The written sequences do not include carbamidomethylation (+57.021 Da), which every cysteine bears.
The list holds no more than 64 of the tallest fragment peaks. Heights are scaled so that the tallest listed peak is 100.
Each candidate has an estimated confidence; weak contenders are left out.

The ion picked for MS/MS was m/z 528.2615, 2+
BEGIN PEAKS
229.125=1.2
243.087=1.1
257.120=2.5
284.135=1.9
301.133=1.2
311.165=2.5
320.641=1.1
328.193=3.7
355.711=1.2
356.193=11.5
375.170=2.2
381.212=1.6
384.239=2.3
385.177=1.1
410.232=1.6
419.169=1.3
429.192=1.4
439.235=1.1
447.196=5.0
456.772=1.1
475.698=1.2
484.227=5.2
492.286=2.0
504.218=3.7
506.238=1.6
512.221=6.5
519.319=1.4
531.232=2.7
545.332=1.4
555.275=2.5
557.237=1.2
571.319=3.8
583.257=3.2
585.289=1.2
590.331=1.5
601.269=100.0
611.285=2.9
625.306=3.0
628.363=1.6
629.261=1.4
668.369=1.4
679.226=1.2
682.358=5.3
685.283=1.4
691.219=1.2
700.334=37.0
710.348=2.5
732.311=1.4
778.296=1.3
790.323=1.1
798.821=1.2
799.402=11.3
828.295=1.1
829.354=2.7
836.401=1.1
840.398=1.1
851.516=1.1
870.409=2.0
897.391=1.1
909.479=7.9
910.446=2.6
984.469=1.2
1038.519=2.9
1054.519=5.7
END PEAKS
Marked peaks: y6 = 601.269; y7 = 700.334; b4 = 356.193; y8 = 799.402; internal PGYGH = 512.221; y10-NH3(2+) = 484.227; y4 = 447.196; a4 = 328.193; y5 = 504.218; y9-NH3 = 910.446; b3 = 257.120; y3 = 284.135; y10 = 984.469; y6(2+) = 301.133; a3 = 229.125
Match: AGQVVPGYGHA - 99%
Modified residues: none; Elemental formula: C47H70N14O14; Precursor error: -10.5 ppm; Explained intensity: 67%; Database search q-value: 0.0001; Species: Periconia digitata; Precursor neutral mass: 1054.508 Da; Residues the ladder does not order: G2-Q3, G9-A11

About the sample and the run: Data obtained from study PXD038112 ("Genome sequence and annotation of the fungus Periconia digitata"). In terms of species, the sample is from Periconia digitata. Sample conditions: strain: Y3 (CNCM I-4278); material: mycelium. The digest was prepared with trypsin. Acquisition was done on timsTOF Pro.